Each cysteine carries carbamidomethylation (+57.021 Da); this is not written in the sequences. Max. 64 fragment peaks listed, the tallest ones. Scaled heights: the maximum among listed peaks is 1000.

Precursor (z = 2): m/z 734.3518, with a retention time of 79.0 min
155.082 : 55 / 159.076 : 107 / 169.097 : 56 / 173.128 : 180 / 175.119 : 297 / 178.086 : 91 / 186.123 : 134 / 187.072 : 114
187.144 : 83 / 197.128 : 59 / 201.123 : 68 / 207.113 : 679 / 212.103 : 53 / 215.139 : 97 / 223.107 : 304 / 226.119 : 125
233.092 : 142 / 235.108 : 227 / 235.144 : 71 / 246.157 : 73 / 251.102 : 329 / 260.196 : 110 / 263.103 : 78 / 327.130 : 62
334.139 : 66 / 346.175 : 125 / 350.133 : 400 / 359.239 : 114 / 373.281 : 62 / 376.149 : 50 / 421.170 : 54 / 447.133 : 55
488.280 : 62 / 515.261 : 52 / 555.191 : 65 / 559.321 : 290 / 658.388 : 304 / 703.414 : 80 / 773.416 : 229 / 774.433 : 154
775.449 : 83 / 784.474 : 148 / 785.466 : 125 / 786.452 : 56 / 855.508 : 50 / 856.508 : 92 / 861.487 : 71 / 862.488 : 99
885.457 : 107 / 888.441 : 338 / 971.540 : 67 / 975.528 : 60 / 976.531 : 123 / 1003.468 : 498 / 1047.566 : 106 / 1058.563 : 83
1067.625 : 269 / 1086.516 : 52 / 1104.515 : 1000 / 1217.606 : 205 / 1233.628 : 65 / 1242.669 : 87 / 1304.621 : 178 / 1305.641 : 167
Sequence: YSITDDDVAELAR (secure)
Share of listed intensity explained: 51% | Backbone bonds with an ion: 12 of 12 | Source protein: Phosphoenolpyruvate synthase (pps, Q1LNE0) | Taxon: Cupriavidus metallidurans | Measured neutral mass: 1466.689 Da | Order taken from the database: none
Peak identities:
- 173.128: internal-SI-CO
- 175.119: y1
- 187.144: internal-IT-CO
- 197.128: internal-IT-H2O
- 201.123: internal-SI
- 215.139: internal-IT
- 223.107: a2
- 233.092: b2-H2O
- 246.157: y2
- 251.102: b2
- 346.175: b3-H2O
- 359.239: y3
- 447.133: internal-TDDD
- 488.280: y4
- 559.321: y5
- 658.388: y6
- 773.416: y7
- 888.441: y8
- 1003.468: y9
- 1104.515: y10
- 1217.606: y11
- 1304.621: y12

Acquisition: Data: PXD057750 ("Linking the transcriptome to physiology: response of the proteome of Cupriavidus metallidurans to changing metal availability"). The sample is from Cupriavidus metallidurans CH34. Cleaved with trypsin. Recorded with HCD fragmentation (instrument: Orbitrap Exploris 480).